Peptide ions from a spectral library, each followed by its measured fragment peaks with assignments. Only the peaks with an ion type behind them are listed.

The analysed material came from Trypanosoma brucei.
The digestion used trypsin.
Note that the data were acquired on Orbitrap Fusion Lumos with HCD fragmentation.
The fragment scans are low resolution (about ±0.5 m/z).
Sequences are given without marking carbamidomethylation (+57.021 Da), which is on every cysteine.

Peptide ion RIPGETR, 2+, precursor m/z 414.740
129.2	10	a1
157.2	34	y1-H2O
175.3	73	y1
242.3	26	a2
253.2	15	b2-NH3
259.2	16	y2-NH3
270.3	28	b2
276.2	99	y2
280.3	20	y5^2+
424.3	18	b4
462.3	100	y4
463.3	31	y4 isotope
542.3	15	y5-NH3
553.4	55	b5
554.4	16	b5 isotope
559.3	84	y5
560.3	23	y5 isotope
654.4	9	b6
672.4	26	y6
673.4	9	y6 isotope
Chance of being right: 0.99

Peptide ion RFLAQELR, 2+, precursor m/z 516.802
129.1	14	a1
158.1	31	y1-NH3
175.1	100	y1
271.3	17	y2-NH3
616.4	24	y5 or b5
717.4	19	a6
745.5	51	b6
746.5	21	b6 isotope
830.6	44	a7
858.6	24	b7
876.6	11	y7
Chance of being right: 0.99

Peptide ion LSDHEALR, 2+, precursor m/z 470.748
110.1	51	imm H
157.1	11	y1-H2O
158.1	16	y1-NH3
173.1	18	a2
175.1	50	y1
183.1	15	b2-H2O
201.1	15	b2
313.4	100	y5^2+
359.3	43	y3
360.2	11	y3 isotope
370.9	29	y6^2+
405.4	36	y7-H2O^2+
414.4	77	y7^2+
453.2	26	b4
488.3	67	y4
489.3	17	y4 isotope
625.4	55	y5
626.3	22	y5 isotope
740.4	28	y6
827.5	41	y7
828.5	16	y7 isotope
Chance of being right: 0.95